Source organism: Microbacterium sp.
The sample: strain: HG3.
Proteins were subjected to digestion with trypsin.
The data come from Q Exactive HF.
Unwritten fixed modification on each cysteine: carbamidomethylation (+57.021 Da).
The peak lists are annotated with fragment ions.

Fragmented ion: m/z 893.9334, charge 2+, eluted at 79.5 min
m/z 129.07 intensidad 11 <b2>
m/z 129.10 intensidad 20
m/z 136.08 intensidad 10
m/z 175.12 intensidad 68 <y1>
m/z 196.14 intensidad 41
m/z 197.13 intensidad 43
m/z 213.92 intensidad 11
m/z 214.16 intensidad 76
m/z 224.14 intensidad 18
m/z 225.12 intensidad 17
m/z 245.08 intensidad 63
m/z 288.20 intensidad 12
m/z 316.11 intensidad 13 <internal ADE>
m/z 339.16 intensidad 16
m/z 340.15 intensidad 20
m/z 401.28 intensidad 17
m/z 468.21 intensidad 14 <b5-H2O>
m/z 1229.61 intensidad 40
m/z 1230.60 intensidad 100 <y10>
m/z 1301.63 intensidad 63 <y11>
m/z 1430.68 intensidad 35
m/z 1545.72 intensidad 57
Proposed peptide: GADEIARAQADGRWDR, good
Chemical formula: C73H115N27O26
Calculated monoisotopic mass: 1785.8507 Da
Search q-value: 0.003
Residues whose order the peaks leave open: G1-A2, D3-I5, R7-D15